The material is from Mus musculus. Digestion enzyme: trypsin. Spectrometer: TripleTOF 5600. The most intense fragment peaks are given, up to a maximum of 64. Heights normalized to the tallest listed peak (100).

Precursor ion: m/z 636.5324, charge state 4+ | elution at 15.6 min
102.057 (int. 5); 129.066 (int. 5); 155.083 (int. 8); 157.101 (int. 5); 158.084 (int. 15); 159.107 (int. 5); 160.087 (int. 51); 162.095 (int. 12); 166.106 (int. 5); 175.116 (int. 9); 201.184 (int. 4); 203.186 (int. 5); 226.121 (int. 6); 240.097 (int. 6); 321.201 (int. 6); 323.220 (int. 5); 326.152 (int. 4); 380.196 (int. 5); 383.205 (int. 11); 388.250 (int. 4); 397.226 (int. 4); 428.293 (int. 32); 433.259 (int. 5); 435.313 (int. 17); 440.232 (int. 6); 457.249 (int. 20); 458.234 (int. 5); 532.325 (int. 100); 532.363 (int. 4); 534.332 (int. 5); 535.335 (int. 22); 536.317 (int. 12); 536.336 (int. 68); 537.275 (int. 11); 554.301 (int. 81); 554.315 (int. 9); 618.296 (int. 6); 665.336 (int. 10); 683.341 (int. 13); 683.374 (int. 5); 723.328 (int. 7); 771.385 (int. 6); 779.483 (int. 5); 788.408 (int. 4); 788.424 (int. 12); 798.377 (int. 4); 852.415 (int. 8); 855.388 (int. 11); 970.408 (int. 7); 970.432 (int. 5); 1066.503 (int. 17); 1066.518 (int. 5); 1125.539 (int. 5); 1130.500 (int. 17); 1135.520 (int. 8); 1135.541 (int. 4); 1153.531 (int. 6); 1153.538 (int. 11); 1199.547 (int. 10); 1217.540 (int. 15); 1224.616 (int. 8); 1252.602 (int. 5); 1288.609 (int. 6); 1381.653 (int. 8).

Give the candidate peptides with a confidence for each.
[iTRAQ8plex]-M[Oxidation]REDYDSVEQDGDEPGPQR
Estimated probability: 0.99

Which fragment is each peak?
175.116 y1+
383.205 y3-NH3+
440.232 y4-NH3+
457.249 y4+
537.275 y5-NH3+
554.301 y5+
665.336 y6-H2O+
683.341 y6+
723.328 b9++
798.377 y7+
852.415 b4+
855.388 y8+
970.432 y9+
1066.503 b6-CH4SO+
1130.500 b6+
1153.538 b7-CH4SO+
1199.547 b7-H2O+
1217.540 b7+
1252.602 b8-CH4SO+
1381.653 b9-CH4SO+

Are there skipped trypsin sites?
It contains 1, located after R2.